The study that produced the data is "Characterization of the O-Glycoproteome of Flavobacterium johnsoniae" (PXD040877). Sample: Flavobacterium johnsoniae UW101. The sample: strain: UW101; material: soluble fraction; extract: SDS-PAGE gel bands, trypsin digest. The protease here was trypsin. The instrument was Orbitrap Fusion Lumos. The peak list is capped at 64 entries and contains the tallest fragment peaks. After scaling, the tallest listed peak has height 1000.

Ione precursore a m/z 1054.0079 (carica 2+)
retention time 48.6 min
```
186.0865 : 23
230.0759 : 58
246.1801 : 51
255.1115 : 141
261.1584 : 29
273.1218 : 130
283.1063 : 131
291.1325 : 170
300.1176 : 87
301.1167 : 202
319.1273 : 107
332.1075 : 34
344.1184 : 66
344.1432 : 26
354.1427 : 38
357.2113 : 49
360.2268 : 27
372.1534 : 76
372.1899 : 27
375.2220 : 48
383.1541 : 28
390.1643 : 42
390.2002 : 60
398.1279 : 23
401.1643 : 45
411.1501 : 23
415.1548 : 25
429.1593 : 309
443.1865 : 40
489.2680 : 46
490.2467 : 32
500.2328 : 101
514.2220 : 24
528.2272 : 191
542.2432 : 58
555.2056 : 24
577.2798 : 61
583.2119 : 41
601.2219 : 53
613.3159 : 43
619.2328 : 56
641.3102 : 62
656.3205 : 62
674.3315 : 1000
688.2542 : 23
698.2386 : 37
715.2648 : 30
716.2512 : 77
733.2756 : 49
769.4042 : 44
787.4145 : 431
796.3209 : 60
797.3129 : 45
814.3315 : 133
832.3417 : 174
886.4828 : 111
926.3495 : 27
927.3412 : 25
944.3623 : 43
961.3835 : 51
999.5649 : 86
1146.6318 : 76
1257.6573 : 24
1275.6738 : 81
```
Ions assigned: internal-AN at 186.0865 | internal-ND at 230.0759 | y2 at 246.1801 | internal-FL at 261.1584 | a2 at 291.1325 | internal-PSD at 300.1176 | b2-H2O at 301.1167 | b2 at 319.1273 | internal-SDE at 332.1075 | internal-NDN at 344.1184 | internal-DEV at 344.1432 | y3-H2O at 357.2113 | internal-FLV at 360.2268 | b3-H2O at 372.1534 | internal-EFL-H2O at 372.1899 | y3 at 375.2220 | b3 at 390.1643 | internal-EFL at 390.2002 | internal-ANDN at 415.1548 | internal-PSDE at 429.1593 | internal-NDNV at 443.1865 | internal-VEFL at 489.2680 | y4 at 490.2467 | internal-PSDEV at 528.2272 | y5 at 577.2798 | b5-H2O at 601.2219 | b5 at 619.2328 | y6-H2O at 656.3205 | y6 at 674.3315 | b6-H2O at 715.2648 | b6-NH3 at 716.2512 | b6 at 733.2756 | y7-H2O at 769.4042 | y7 at 787.4145 | b7-H2O at 814.3315 | b7 at 832.3417 | y8 at 886.4828 | b8-NH3 at 944.3623 | b8 at 961.3835 | y9 at 999.5649 | y10 at 1146.6318 | y11-H2O at 1257.6573 | y11 at 1275.6738
Proposed sequence: [Acetyl]-EFANDNVEFLVLPSDEVK
Est. probability: 0.85
Mods: acetylation on the N-terminus
Calculated mass: 2106.0157 Da
Explained intensity: 80%
Backbone bonds with an ion: 14 of 17
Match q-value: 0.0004
Protein match: UspA domain protein (Fjoh_2708, A5FGE1)
Location: 209-226
Organism: Flavobacterium johnsoniae
Measured neutral mass: 2106.001 Da
Order not shown by the fragments: E1-F2, N4-D5, V17-K18